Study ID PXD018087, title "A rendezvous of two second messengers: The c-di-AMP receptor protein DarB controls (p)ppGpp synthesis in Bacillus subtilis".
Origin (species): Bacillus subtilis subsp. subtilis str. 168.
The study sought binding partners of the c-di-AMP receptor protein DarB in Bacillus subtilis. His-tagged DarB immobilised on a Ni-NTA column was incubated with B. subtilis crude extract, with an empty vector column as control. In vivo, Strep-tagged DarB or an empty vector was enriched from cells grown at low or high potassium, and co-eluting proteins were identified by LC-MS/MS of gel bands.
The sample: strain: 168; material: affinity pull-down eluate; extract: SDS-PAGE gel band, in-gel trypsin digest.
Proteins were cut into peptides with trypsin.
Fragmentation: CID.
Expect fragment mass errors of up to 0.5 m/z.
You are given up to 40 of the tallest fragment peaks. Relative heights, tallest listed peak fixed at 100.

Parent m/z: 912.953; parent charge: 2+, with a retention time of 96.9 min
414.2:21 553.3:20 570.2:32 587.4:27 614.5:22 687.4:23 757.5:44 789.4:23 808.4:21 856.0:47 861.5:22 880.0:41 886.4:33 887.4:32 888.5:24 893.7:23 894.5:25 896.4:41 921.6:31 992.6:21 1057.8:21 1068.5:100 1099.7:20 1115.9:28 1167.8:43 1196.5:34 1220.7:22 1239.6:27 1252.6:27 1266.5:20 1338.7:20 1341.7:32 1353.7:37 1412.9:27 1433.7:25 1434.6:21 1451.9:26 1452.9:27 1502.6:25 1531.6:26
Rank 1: NPLFDAVFSM[+15.9949]QNANIK, probability 99%
Chemical formula: C81H125N21O25S; Cleavages seen: 9 of 15; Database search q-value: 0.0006; Source protein: Surfactin synthase subunit 1 (srfAA, P27206); Position in protein: 2429-2444; Measured neutral mass: 1823.891 Da; Order not shown by the fragments: P2-F4, S9-M10, N12-A13, N14-K16
Peak assignments: 570.2 b5-NH3, 587.4 b5, 687.4 y6, 757.5 b7, 856.0 y15++, 921.6 y8, 1068.5 y9, 1167.8 y10, 1220.7 y11-H2O, 1266.5 b11, 1353.7 y12, 1433.7 b13-H2O, 1434.6 b13-H2O isotope, 1451.9 b13, 1452.9 b13 isotope